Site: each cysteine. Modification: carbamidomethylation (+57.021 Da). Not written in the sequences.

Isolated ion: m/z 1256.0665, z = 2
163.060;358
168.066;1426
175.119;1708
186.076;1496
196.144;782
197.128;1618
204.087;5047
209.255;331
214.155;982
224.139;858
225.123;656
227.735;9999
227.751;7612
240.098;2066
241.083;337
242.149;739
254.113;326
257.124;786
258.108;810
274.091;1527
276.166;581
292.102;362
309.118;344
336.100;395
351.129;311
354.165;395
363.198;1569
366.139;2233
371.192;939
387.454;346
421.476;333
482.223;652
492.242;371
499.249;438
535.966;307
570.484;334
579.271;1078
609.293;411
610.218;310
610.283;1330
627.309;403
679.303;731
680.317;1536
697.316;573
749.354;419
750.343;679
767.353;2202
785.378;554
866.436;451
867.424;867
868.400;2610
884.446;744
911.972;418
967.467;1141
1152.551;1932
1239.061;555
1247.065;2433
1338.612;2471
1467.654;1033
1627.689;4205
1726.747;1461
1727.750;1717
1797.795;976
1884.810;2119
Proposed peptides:
* QLEQQSAVCEGEGQVTSTSESTR 99%
PTMs: only the fixed ones | Calculated monoisotopic mass: 2510.1191 Da | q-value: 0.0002 | Observed mass: 2510.118 Da | Order not shown by the fragments: Q1-L2, G11-E12, G13-Q14
What each peak is: y1+ (175.12); a2+ (214.16); b2-H2O+ (224.14); b2-NH3+ (225.12); internal-EQ-H2O (240.10); b2+ (242.15); internal-QQ (257.12); internal-EQ (258.11); y2+ (276.17); b3-NH3+ (354.17); y3+ (363.20); b3+ (371.19); b4-NH3+ (482.22); y4+ (492.24); b4+ (499.25); y5+ (579.27); b5-H2O+ (609.29); b5-NH3+ (610.28); b5+ (627.31); y6+ (680.32); b6-NH3+ (697.32); y7+ (767.35); b7+ (785.38); b8-H2O+ (866.44); b8-NH3+ (867.42); y8+ (868.40); b8+ (884.45); y9+ (967.47); y11+ (1152.55); precursor-H2O++ (1247.07); y13+ (1338.61); y14+ (1467.65); y15+ (1627.69); y16+ (1726.75); b16-NH3+ (1727.75); y17+ (1797.80); y18+ (1884.81)

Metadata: The digest was prepared with trypsin. These are HCD spectra.